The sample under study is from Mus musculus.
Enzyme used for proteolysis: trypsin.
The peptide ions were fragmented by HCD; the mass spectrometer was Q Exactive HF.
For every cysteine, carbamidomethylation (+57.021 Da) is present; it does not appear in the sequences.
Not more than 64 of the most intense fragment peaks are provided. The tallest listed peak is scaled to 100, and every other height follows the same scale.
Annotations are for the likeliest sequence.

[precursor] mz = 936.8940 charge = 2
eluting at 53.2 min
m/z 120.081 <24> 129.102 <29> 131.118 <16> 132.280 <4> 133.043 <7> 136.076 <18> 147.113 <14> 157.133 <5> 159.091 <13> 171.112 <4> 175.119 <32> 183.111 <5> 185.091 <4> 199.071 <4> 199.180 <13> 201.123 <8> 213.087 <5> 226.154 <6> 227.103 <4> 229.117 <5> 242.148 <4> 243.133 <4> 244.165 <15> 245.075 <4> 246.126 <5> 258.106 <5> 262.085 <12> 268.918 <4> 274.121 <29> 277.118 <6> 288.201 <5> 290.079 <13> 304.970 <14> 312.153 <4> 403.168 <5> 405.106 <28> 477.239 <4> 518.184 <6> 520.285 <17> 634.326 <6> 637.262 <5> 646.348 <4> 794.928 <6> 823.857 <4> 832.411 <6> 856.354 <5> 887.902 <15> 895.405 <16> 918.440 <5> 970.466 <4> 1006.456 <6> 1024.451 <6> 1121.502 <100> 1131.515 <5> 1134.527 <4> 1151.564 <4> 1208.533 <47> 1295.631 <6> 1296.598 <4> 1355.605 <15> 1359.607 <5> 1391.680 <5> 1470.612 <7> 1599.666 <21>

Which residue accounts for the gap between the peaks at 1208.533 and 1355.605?
Delta = 147.072; match: phenylalanine (F) (residue mass 147.068).

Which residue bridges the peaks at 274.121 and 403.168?
The step is 129.047; glutamate (E) has residue mass 129.043 and matches it.

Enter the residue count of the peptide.
It contains 15 residues.

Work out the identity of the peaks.
y1 (175.119); y4 (520.285); y5 (634.326); y7 (895.405); y8 (1024.451); y9 (1121.502); y10 (1208.533); y11 (1355.605); y12 (1470.612); y13 (1599.666); b2 (274.121); b3 (403.168); b4 (518.184); a2 (246.126); SP internal (185.091); PE internal (227.103); ED internal (245.075); TC internal (262.085); CE internal (290.079); CED internal (405.106); immonium F (120.081); immonium C(cam) (133.043)

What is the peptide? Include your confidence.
{"ICEDFSPETCNPTFR": "high, 99%"}

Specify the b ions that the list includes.
b2, b3 and b4.